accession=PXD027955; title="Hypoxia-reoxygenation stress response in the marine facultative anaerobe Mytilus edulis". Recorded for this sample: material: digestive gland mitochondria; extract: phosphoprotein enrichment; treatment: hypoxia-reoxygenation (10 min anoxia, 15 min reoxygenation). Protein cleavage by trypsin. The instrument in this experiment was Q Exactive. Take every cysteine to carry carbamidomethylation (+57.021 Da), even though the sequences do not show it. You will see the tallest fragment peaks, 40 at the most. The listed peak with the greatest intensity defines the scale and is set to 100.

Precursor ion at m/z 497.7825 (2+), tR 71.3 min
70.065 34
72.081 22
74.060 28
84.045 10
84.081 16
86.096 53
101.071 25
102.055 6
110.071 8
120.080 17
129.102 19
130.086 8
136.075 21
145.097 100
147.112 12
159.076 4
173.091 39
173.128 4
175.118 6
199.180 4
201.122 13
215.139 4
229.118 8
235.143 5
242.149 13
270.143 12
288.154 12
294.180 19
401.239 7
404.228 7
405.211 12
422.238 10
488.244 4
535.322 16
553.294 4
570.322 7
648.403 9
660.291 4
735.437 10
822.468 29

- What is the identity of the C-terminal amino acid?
  Lysine, written K.

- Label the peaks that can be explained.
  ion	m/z
y1 +K	147.112
y2 +F	294.180
y3 +Q	422.238
y4 +L	535.322
y5 +L	648.403
y6 +S	735.437
y7 +S	822.468
b2 +TA	173.091
y1-H2O	129.102
y1-NH3	130.086
y3-H2O	404.228
y3-NH3	405.211
a1	74.060
a2	145.097
int. AS	159.076
int. SL-CO	173.128
int. SL	201.122
int. LQ	242.149
int. SSL-H2O	270.143
int. SSL	288.154
int. SSLL	401.239
Imm-Q-NH3	84.045
Imm-K-NH3	84.081
Imm-L/I	86.096
Imm-Q	101.071
Imm-F	120.080

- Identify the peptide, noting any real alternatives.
  * TASSLLQFK, 0.99

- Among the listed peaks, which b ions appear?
  b2.

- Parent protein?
  FARP2 (MEDL_32706, A0A8S3SE99), residues 307 to 315.

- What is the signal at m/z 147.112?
  The ion y1 accounts for m/z 147.112: the last residue (K), charge 1+.

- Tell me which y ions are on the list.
  y1, y2, y3, y4, y5, y6 and y7.